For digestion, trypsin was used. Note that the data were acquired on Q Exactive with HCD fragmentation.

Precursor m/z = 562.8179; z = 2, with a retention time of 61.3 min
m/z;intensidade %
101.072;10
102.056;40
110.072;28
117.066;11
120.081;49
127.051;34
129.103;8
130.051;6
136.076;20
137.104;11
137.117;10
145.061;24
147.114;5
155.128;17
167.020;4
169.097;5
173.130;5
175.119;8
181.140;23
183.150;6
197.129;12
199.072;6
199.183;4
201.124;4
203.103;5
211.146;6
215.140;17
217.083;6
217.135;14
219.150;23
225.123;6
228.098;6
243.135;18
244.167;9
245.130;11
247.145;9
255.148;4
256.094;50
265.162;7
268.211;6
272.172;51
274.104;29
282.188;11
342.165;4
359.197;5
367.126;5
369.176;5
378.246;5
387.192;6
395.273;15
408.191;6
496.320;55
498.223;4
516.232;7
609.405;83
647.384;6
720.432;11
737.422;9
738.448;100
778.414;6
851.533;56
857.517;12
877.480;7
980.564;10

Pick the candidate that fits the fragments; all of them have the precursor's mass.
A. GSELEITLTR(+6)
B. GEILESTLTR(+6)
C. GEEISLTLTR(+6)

A - GSELEITLTR(+6).

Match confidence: 99%
Ion assignments: 102.056 -> imm E, 117.066 -> a2, 127.051 -> b2-H2O, 145.061 -> b2, 181.140 -> y1, 197.129 -> internal-IT-H2O, 199.072 -> internal-SE-H2O, 215.140 -> internal-IT, 217.083 -> internal-SE, 225.123 -> internal-EL-H2O, 243.135 -> internal-EL, 256.094 -> b3-H2O, 265.162 -> y2-NH3, 274.104 -> b3, 282.188 -> y2, 369.176 -> b4-H2O, 378.246 -> y3-NH3, 387.192 -> b4, 395.273 -> y3, 496.320 -> y4, 498.223 -> b5-H2O, 516.232 -> b5, 609.405 -> y5, 720.432 -> y6-H2O, 738.448 -> y6, 851.533 -> y7